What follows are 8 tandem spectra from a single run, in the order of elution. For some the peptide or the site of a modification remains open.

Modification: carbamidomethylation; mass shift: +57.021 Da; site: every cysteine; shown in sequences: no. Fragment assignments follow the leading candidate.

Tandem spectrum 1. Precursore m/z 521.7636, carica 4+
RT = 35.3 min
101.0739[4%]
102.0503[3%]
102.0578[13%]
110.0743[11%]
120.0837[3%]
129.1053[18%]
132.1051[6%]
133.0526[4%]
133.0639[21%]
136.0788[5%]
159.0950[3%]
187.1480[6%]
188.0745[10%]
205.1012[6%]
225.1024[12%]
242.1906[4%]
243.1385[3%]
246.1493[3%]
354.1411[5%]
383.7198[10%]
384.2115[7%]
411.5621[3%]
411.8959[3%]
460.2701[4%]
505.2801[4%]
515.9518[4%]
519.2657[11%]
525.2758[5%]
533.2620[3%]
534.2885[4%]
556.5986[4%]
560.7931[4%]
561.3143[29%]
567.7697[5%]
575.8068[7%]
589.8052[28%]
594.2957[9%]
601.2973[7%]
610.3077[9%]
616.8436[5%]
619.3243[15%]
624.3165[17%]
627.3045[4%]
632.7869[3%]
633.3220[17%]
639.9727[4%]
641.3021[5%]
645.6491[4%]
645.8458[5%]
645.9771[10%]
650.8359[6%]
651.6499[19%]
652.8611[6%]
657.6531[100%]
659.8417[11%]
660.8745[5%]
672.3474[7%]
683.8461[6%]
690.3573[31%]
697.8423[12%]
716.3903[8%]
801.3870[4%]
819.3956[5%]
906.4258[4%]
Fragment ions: 246.1493 y2 | 601.2973 y6 | 819.3956 y8 | 659.8417 y12(2+) | 633.3220 b11(2+) | 801.3870 y8-18 | 594.2957 y11-18(2+) | 650.8359 y12-18(2+) | 624.3165 b11-18(2+) | 120.0837 imm(F)
Putative peptide: VETSFTTLETRAFGSNPNL (30%)
Observed mass: 2083.025 Da

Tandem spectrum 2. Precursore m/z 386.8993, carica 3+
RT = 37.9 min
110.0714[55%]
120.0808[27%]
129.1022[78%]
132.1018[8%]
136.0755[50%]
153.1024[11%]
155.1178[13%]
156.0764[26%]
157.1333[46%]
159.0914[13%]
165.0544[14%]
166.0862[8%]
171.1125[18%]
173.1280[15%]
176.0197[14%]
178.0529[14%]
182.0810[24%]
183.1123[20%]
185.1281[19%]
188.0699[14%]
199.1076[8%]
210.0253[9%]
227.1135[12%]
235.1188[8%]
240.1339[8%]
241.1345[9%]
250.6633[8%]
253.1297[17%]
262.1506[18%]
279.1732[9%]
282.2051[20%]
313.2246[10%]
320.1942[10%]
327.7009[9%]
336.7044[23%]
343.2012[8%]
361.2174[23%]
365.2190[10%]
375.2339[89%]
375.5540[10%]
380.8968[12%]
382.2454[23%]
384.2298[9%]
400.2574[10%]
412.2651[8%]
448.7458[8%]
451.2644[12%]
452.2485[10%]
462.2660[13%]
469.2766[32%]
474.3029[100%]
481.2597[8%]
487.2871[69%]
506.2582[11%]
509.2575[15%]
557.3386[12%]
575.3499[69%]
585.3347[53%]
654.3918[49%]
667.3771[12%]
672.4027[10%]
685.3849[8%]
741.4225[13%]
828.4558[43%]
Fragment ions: 132.1018 y1 | 375.2339 y3 | 474.3029 y4 | 575.3499 y5 | 672.4027 y6 | 336.7044 y6(2+) | 313.2246 b3 | 400.2574 b4 | 487.2871 b5 | 685.3849 b7 | 343.2012 b7(2+) | 557.3386 y5-18 | 279.1732 y5-18(2+) | 654.3918 y6-18 | 327.7009 y6-18(2+) | 741.4225 y7-18 | 828.4558 y8-18 | 183.1123 b2-17 | 382.2454 b4-18 | 469.2766 b5-18 | 667.3771 b7-18 | 380.8968 p-18(3+) | 157.1333 internal AI-28 | 171.1125 internal PT-28 | 185.1281 internal AI | 199.1076 internal PT
Putative peptide: KAISSPTVSRL (90%)
Modifications: none
Monoisotopic mass: 1157.6768 Da
Observed mass: 1157.676 Da

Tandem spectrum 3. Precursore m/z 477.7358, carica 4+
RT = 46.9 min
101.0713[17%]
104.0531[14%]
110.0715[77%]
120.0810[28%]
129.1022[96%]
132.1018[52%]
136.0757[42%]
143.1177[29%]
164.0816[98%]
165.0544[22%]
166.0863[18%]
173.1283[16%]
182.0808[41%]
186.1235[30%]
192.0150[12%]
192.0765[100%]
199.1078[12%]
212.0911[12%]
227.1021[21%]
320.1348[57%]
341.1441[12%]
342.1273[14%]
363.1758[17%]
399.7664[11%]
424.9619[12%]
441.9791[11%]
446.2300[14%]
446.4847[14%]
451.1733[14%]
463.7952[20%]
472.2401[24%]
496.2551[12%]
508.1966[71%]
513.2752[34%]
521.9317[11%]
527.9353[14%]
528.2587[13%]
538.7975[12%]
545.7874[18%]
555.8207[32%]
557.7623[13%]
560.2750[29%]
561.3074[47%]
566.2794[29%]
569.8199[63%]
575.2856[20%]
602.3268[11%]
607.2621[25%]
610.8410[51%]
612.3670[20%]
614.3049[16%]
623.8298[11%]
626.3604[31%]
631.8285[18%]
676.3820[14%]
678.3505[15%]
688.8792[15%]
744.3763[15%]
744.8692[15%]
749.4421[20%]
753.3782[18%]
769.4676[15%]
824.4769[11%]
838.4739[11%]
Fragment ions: no ion series assigned
Putative peptide: unidentified
Observed mass: 1906.914 Da

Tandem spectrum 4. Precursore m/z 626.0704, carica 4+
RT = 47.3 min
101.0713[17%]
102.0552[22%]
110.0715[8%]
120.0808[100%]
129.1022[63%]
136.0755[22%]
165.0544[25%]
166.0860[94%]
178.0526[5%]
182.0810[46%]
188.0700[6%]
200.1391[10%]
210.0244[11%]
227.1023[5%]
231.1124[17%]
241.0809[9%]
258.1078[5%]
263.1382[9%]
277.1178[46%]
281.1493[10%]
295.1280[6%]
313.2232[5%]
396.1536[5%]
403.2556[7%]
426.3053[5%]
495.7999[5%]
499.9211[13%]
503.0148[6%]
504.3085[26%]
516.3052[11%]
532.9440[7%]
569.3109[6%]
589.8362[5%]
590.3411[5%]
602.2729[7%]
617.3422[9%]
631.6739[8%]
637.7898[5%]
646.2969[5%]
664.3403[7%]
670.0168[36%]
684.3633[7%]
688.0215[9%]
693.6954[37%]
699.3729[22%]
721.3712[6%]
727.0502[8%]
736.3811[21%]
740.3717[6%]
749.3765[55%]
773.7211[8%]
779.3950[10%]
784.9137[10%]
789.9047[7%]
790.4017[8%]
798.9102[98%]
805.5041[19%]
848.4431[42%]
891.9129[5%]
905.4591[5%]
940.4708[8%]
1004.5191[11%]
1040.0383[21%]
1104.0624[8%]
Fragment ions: 166.0860 y1 | 295.1280 y2 | 200.1391 b2 | 313.2232 b3 | 426.3053 b4 | 805.5041 b8 | 403.2556 b8(2+) | 516.3052 b10(2+) | 589.8362 b11(2+) | 631.6739 b17(3+) | 1004.5191 b18(2+) | 670.0168 b18(3+) | 1040.0383 b19(2+) | 693.6954 b19(3+) | 1104.0624 b20(2+) | 736.3811 b20(3+) | 779.3950 b21(3+) | 277.1178 y2-18 | 227.1023 internal PE | 258.1078 internal QE | 101.0713 imm(Q) | 102.0552 imm(E) | 110.0715 imm(H) | 120.0808 imm(F) | 590.3411 b11(2+) isotope
Putative peptide: KALIGKGHPEFSTNRQQDAQEF (98%)
Modifications: none
Monoisotopic mass: 2500.2459 Da
Observed mass: 2500.252 Da

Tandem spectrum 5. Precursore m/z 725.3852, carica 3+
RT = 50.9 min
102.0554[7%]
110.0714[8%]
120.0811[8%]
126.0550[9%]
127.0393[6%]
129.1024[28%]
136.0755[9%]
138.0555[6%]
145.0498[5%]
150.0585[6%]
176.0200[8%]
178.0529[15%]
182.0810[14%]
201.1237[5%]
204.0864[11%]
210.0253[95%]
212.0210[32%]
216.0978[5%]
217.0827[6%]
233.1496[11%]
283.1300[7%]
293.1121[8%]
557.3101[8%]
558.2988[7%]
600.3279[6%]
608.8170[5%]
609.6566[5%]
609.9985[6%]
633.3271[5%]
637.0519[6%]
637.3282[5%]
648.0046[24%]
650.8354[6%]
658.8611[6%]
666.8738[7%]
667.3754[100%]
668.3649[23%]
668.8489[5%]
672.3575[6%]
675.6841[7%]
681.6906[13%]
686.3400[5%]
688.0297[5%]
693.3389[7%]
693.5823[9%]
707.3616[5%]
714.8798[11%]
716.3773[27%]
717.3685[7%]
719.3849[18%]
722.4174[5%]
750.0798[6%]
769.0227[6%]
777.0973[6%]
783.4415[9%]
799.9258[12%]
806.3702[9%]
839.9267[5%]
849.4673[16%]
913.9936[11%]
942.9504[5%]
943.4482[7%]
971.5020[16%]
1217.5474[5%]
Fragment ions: 233.1496 y2 | 558.2988 b5 | 650.8354 b11(2+) | 714.8798 b12(2+) | 799.9258 b14(2+) | 849.4673 b15(2+) | 913.9936 b16(2+) | 971.5020 b17(2+) | 719.3849 p-18(3+) | 102.0554 imm(E)
Putative peptide: RKASDSELERQKGLVEDTL (90%)
Modifications: none
Monoisotopic mass: 2173.1339 Da
Observed mass: 2173.134 Da

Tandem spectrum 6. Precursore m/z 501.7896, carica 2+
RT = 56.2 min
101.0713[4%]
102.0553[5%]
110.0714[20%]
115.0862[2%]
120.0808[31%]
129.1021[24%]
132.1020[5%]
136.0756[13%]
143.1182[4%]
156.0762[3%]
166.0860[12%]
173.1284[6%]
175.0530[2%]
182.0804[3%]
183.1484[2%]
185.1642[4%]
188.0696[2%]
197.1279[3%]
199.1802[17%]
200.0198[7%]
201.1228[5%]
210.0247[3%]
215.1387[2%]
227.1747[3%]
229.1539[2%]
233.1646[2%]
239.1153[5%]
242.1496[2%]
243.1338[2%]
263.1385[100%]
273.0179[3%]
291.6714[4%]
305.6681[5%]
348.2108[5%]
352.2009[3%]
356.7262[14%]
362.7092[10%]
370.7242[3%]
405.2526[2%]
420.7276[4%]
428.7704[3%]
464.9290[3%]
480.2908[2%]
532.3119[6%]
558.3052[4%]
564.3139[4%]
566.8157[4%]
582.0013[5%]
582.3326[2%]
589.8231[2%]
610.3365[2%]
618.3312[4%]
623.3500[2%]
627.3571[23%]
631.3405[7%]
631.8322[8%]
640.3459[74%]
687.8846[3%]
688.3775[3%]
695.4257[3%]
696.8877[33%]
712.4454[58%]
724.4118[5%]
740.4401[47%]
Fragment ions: 166.0860 y1 | 263.1385 y2 | 627.3571 b5 | 740.4401 b6 | 370.7242 b6(2+) | 305.6681 b5-17(2+) | 712.4454 a6 | 101.0713 imm(Q) | 120.0808 imm(F)
Putative peptide: KRDVQIPF (55%)
Observed mass: 1001.565 Da

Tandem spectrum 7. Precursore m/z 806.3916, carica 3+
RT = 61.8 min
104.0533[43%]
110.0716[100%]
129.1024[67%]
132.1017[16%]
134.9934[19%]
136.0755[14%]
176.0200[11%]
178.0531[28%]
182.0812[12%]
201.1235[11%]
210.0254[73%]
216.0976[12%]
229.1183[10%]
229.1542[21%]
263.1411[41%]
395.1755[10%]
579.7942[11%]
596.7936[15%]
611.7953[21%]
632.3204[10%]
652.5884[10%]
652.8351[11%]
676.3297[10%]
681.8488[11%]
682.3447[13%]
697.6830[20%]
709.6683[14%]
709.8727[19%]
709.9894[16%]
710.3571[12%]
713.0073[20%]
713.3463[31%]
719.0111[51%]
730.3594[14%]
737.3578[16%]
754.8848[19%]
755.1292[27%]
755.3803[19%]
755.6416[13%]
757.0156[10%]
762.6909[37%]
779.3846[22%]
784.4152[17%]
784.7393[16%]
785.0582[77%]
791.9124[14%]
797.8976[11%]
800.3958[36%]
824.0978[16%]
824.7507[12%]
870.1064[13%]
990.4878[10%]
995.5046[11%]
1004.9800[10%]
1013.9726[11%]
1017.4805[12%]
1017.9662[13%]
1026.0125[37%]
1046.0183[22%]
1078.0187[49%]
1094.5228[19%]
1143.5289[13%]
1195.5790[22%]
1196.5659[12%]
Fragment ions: 132.1017 y1 | 263.1411 y2 | 1094.5228 y9 | 1195.5790 y10 | 755.3803 y13(2+) | 611.7953 b11(2+) | 1013.9726 b18(2+) | 1078.0187 b19(2+) | 1143.5289 b20(2+) | 1004.9800 b18-18(2+) | 785.0582 p-64(3+) | 800.3958 p-18(3+) | 104.0533 imm(M)
Putative peptide: SSSKRM(+15.99)NTGEKTTMRDLSQML (90%)
Modifications: oxidation on M6
Monoisotopic mass: 2416.1509 Da
Observed mass: 2416.153 Da

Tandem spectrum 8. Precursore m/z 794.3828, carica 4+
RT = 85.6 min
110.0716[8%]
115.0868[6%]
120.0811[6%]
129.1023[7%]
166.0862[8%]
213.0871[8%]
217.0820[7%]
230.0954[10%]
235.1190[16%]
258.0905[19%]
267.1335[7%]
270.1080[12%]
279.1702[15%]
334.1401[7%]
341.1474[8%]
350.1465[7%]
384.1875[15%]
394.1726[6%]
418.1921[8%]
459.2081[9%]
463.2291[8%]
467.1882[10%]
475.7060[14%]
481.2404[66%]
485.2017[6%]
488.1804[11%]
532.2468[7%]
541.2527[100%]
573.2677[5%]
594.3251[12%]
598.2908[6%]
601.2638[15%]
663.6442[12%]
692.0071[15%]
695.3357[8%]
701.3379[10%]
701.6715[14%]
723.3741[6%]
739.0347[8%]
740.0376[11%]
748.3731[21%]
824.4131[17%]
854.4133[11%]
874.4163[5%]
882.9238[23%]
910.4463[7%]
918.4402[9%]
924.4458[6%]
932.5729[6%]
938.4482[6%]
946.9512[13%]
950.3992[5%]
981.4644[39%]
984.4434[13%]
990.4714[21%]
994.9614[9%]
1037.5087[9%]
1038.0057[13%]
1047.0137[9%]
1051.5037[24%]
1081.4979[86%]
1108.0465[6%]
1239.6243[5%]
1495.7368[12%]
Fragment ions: no ion series assigned
Putative peptide: none found
Observed mass: 3173.502 Da

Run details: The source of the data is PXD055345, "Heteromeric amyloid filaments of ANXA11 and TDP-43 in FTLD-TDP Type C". Sample source (organism): Homo sapiens. Experimental condition: material: prefrontal cortex, sarkosyl-insoluble filament extract; clinical group: FTLD-TDP type C; extract: sarkosyl-insoluble, chymotrypsin digest; fraction: 3. The digestion used chymotrypsin. Acquired on Q Exactive Plus with HCD.